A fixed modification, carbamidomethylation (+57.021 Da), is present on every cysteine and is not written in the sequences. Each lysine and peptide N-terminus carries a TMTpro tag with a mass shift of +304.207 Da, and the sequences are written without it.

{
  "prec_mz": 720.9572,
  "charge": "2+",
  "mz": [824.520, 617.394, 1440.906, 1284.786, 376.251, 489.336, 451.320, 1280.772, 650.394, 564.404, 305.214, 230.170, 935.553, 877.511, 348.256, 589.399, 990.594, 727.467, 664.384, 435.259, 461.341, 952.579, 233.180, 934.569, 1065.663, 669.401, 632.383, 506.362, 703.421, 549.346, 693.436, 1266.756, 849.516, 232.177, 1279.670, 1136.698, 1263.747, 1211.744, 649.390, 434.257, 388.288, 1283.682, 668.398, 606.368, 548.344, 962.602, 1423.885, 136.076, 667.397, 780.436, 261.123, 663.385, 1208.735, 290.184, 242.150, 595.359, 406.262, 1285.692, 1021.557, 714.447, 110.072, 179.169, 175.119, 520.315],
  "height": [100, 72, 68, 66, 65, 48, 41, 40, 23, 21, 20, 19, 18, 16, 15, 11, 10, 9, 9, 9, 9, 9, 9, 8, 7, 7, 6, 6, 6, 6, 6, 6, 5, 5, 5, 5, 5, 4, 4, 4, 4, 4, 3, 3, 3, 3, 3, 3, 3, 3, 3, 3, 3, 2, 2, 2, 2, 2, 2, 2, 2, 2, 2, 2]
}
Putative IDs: {"AIQPYLK": 0.60, "ALQPYIK": 0.35}
Neutral mass: 1439.900 Da
Interpreted peaks (first sequence):
mz,ion
824.520,y4
617.394,b3
1440.906,p
376.251,b1
489.336,b2
451.320,y1
564.404,y2
305.214,whole tag
935.553,y5-NH3
877.511,b5
348.256,a1
589.399,a3
990.594,b6
727.467,y3
461.341,a2
952.579,y5
1065.663,y6
849.516,a5
962.602,a6
136.076,immonium Y
261.123,int PY
242.150,int IQ
714.447,b4

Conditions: Source organism: Python bivittatus. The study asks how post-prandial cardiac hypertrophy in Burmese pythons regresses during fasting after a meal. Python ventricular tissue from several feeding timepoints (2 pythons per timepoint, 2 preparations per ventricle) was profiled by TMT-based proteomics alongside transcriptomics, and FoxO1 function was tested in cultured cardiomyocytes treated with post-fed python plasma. Conditions of this sample: material: heart ventricle tissue; mixed: pooled feeding timepoints (TMT multiplex). Enzyme used for proteolysis: trypsin. Instrument for these spectra: Q Exactive HF-X. Where isotope peaks gave a fragment's charge, it was converted to its singly charged m/z.